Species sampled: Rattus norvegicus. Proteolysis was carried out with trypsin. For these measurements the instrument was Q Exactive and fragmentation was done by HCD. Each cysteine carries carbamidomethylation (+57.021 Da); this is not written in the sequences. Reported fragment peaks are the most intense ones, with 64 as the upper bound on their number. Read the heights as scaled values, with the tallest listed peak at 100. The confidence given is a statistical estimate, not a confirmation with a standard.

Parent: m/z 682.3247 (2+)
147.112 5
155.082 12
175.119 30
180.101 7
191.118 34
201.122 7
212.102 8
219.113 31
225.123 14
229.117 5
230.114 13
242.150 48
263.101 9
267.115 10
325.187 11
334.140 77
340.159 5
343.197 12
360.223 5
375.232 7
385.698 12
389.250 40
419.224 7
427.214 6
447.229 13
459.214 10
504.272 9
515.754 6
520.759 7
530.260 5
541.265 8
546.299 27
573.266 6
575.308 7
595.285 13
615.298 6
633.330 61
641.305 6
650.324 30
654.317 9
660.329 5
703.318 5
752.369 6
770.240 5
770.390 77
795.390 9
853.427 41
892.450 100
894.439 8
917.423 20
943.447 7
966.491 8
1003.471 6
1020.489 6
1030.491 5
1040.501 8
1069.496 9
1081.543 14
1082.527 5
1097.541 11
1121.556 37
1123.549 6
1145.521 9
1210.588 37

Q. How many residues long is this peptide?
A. 12 amino acid residues.

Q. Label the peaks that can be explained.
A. 175.119 y1, 375.232 y3, 546.299 y5, 633.330 y6, 770.390 y7, 385.698 y7^2, 917.423 y8, 459.214 y8^2, 515.754 y9^2, 1145.521 y10, 573.266 y10^2, 219.113 b2, 334.140 b3, 447.229 b4, 752.369 y7-H2O, 853.427 y8-CH4SO, 427.214 y8-CH4SO^2, 1081.543 y10-CH4SO, 530.260 b5-CH4SO, 191.118 a2, 650.324 parent-CH4SO^2

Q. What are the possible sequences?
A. AFDLM[+15.9949]HSGNSIR (confidence 99%)

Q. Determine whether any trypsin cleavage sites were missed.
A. There are none.

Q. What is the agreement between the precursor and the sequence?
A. Expected m/z 682.3248; deviation -0.1 ppm.

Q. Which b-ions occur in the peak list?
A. b2, b3 and b4.

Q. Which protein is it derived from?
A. Alcohol dehydrogenase class-3 (Adh5, P12711), residues 358 to 369.